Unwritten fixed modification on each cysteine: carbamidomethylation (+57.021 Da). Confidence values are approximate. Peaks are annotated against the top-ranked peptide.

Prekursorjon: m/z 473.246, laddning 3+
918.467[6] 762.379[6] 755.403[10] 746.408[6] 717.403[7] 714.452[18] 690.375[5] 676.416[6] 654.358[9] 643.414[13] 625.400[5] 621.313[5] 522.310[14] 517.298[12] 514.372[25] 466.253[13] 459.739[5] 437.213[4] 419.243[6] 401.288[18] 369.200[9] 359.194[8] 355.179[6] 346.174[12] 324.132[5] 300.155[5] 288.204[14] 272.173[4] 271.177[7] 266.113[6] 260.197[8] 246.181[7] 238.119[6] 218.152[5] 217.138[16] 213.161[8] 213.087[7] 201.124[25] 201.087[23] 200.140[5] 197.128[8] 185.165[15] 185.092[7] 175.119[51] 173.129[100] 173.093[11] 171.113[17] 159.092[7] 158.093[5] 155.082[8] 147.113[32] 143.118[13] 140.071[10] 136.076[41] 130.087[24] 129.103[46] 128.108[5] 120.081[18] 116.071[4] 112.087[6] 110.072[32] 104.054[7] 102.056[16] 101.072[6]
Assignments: immonium E at 102.056, immonium H at 110.072, y1-H2O at 129.103, y1-NH3 at 130.087, immonium Y at 136.076, y1 at 147.113, a2 at 173.129, y2-H2O at 200.140, b2 at 201.124, y2 at 218.152, internal VAE at 300.155, internal HGE at 324.132, y7-H2O++ at 369.200, internal HGEL at 437.213, y8++ at 459.739, y5 at 517.298, y6 at 654.358, y7 at 755.403, y8 at 918.467
What it could be: {"SLVAEYTHGELAK": 0.99}
PTMs: none | Share of listed intensity explained: 45% | Backbone bonds with an ion: 7 of 12 | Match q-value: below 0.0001 | Order not fixed by the main ion series: S1-L2, V3-E5, G9-L11

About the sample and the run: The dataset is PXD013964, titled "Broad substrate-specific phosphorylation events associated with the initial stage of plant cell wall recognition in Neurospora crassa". organism=Neurospora crassa. The enzyme used for digestion was trypsin. The instrument used was Q Exactive.